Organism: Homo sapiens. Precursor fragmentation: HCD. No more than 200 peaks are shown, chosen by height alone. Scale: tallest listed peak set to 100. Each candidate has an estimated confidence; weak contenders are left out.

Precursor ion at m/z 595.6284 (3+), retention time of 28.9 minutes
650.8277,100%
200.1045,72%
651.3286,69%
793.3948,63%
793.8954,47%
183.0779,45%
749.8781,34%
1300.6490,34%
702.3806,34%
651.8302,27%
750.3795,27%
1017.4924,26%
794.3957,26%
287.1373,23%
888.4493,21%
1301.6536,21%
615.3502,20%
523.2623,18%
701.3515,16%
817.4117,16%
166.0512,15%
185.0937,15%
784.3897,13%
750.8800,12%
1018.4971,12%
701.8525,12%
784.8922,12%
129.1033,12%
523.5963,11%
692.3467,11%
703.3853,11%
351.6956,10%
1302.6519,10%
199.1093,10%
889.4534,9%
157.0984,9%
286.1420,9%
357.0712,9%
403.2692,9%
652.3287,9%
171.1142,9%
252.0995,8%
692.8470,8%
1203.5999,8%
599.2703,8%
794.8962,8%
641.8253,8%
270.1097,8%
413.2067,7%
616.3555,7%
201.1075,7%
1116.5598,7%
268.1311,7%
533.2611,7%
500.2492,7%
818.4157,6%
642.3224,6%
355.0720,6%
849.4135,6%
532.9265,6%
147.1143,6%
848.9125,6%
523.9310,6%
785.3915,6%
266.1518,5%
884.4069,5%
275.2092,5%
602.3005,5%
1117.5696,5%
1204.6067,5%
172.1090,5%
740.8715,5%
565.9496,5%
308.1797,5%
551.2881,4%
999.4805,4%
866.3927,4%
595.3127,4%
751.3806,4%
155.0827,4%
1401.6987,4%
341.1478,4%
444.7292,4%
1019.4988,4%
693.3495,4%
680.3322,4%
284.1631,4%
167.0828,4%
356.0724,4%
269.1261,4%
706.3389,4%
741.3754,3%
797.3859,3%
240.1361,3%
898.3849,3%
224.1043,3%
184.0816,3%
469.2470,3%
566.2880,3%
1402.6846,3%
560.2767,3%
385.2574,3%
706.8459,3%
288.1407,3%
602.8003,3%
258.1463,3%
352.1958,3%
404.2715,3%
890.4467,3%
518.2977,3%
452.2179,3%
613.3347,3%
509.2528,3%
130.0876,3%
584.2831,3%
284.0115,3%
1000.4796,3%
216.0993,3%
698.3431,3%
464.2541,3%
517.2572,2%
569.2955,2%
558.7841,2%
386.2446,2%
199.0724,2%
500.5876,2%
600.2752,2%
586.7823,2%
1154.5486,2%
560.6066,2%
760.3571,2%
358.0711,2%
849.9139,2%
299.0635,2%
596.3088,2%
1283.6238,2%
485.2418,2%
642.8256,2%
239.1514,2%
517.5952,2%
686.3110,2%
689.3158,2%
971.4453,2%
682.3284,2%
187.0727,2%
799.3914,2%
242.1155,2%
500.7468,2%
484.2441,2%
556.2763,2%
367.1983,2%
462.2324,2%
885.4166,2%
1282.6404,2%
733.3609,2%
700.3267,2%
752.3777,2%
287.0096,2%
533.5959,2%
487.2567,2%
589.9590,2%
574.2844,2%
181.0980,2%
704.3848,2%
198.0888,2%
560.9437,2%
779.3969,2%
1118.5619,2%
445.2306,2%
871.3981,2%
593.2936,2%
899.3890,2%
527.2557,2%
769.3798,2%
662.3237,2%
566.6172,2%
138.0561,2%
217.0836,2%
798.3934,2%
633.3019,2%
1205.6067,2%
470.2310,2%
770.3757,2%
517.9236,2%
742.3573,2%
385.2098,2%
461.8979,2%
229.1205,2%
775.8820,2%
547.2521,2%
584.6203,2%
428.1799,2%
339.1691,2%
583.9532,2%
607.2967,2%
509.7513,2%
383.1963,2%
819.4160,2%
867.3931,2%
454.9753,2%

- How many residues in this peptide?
  17 residues.

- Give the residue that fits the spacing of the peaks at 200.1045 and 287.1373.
  The gap amounts to 87.0328; the matching residue is serine (S) at residue mass 87.0320.

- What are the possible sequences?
  AQSPTPSVEADSPDQKK (almost certain, 99%)

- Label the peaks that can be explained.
  - 147.1143: y1
- 275.2092: y2
- 403.2692: y3
- 518.2977: y4
- 615.3502: y5
- 308.1797: y5^2
- 702.3806: y6
- 351.6956: y6^2
- 817.4117: y7
- 888.4493: y8
- 444.7292: y8^2
- 1017.4924: y9
- 509.2528: y9^2
- 1116.5598: y10
- 558.7841: y10^2
- 1203.5999: y11
- 602.3005: y11^2
- 1300.6490: y12
- 650.8277: y12^2
- 1401.6987: y13
- 701.3515: y13^2
- 749.8781: y14^2
- 793.3948: y15^2
- 200.1045: b2
- 287.1373: b3
- 485.2418: b5
- 129.1033: y1-H2O
- 130.0876: y1-NH3
- 385.2574: y3-H2O
- 386.2446: y3-NH3
- 999.4805: y9-H2O
- 500.2492: y9-H2O^2
- 593.2936: y11-H2O^2
- 1282.6404: y12-H2O
- 1283.6238: y12-NH3
- 641.8253: y12-H2O^2
- 692.3467: y13-H2O^2
- 740.8715: y14-H2O^2
- 784.3897: y15-H2O^2
- 848.9125: y16-NH3^2
- 183.0779: b2-NH3
- 269.1261: b3-H2O
- 270.1097: b3-NH3
- 172.1090: a2
- 589.9590: precursor-NH3^3
- 157.0984: int(SP-CO)
- 167.0828: int(SP-H2O)
- 171.1142: int(PT-CO)
- 181.0980: int(PT-H2O)
- 185.0937: int(SP)
- 187.0727: int(AD)
- 198.0888: int(QS-H2O)
- 199.1093: int(PT)
- 216.0993: int(QS)
- 229.1205: int(VE)
- 266.1518: int(PSV-H2O)
- 268.1311: int(SPT-H2O)
- 284.1631: int(PSV)
- 286.1420: int(SPT)
- 341.1478: int(PDQ)
- 383.1963: int(SPTP)
- 385.2098: int(TPSV)
- 413.2067: int(PSVE)
- 428.1799: int(SPDQ)
- 469.2470: int(PDQK)
- 484.2441: int(PSVEA)
- 599.2703: int(PSVEAD)
- 184.0816: b2-NH3 iso1
- 201.1075: b2 iso1
- 288.1407: b3 iso1
- 352.1958: y6^2 iso1
- 404.2715: y3 iso1
- 445.2306: y8^2 iso1
- 500.7468: y9-H2O^2 iso1
- 509.7513: y9^2 iso1
- 600.2752: int(PSVEAD) iso1
- 602.8003: y11^2 iso1
- 616.3555: y5 iso1
- 642.3224: y12-H2O^2 iso1
- 642.8256: y12-H2O^2 iso2
- 651.3286: y12^2 iso1
- 651.8302: y12^2 iso2
- 652.3287: y12^2 iso3
- 692.8470: y13-H2O^2 iso1
- 693.3495: y13-H2O^2 iso2
- 701.8525: y13^2 iso1
- 703.3853: y6 iso1
- 704.3848: y6 iso2
- 741.3754: y14-H2O^2 iso1
- 750.3795: y14^2 iso1
- 750.8800: y14^2 iso2
- 751.3806: y14^2 iso3
- 784.8922: y15-H2O^2 iso1
- 785.3915: y15-H2O^2 iso2
- 793.8954: y15^2 iso1
- 794.3957: y15^2 iso2
- 794.8962: y15^2 iso3
- 818.4157: y7 iso1
- 819.4160: y7 iso2
- 849.4135: y16-NH3^2 iso1
- 849.9139: y16-NH3^2 iso2
- 889.4534: y8 iso1
- 1000.4796: y9-H2O iso1
- 1018.4971: y9 iso1
- 1019.4988: y9 iso2
- 1117.5696: y10 iso1
- 1204.6067: y11 iso1
- 1205.6067: y11 iso2
- 1301.6536: y12 iso1
- 1302.6519: y12 iso2